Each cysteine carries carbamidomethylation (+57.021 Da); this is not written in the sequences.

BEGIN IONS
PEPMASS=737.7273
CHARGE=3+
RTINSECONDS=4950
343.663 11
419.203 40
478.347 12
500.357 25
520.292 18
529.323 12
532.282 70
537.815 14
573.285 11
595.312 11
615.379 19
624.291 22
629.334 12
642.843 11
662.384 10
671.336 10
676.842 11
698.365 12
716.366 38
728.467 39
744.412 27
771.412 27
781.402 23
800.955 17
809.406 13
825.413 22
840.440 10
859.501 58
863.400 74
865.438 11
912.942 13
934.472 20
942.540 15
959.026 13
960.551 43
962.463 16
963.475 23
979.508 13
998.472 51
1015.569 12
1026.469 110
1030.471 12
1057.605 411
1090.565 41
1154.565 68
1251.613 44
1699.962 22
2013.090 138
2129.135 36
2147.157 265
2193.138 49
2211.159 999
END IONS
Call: RFDLPSM(ox)YKPTMLDLVLR, probability 0.99
Matched intensity: 72%
Cleavages seen: 13 of 17
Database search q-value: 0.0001
Residues whose order the peaks leave open: R1-D3, V16-R18
Assigned peaks: 419.203 [b3] | 500.357 [y4] | 520.292 [y9-H2O++] | 532.282 [b4] | 615.379 [y5] | 629.334 [b5] | 671.336 [int PTMLDL] | 676.842 [b11++] | 698.365 [b6-H2O] | 716.366 [b6] | 728.467 [y6] | 840.440 [y14++] | 859.501 [y7] | 863.400 [b7] | 912.942 [b15++] | 942.540 [y8-H2O] | 960.551 [y8] | 962.463 [b8-CH4SO] | 998.472 [a8] | 1026.469 [b8] | 1057.605 [y9] | 1090.565 [b9-CH4SO] | 1154.565 [b9] | 1251.613 [b10] | 2211.159 [parent]

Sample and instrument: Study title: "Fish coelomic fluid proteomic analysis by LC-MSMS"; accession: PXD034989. Proteolysis was carried out with trypsin. Run on timsTOF Pro.